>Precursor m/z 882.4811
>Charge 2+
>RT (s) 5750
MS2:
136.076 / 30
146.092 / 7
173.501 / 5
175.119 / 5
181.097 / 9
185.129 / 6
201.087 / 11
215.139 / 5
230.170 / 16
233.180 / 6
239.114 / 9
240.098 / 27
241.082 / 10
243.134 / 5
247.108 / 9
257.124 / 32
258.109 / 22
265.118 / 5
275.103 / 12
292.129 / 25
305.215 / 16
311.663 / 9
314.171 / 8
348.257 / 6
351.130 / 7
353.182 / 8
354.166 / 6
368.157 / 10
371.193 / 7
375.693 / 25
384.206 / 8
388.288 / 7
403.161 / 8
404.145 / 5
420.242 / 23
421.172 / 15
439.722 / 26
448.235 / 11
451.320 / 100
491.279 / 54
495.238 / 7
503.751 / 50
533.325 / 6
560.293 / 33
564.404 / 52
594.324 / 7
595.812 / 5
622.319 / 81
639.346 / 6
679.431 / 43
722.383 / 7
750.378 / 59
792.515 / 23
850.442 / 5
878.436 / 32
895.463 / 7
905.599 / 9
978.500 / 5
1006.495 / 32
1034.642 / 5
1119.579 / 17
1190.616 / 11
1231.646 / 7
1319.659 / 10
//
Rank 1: (+304.21)-LDMLVALAQSNER
Confidence in the match: 60%
Precursor neutral mass: 1762.948 Da
Fragment ions:
ion	m/z
y1+	175.119
y11+	1231.646
b2+	533.325
whole tag	305.215
Further peaks fit a co-eluting peptide: (+304.21)-DAMQQQLAEYQELLDIK(+304.21)/3 at m/z 882.15, with y1+ 451.320, b2+ 491.279, y2+ 564.404, b3+ 622.319, y3+ 679.431, b4+ 750.378, y4+ 792.515, b5+ 878.436, y5+ 905.599, b6+ 1006.495, y6+ 1034.642, b7+ 1119.579, b8+ 1190.616, b9+ 1319.659

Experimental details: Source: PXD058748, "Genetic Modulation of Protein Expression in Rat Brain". Sample source (organism): Rattus norvegicus. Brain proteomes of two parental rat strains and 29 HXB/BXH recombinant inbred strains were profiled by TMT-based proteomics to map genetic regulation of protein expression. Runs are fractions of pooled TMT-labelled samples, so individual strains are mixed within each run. The sample: material: whole brain. The protease used was trypsin. Spectra were acquired by HCD fragmentation; the instrument was Orbitrap Fusion.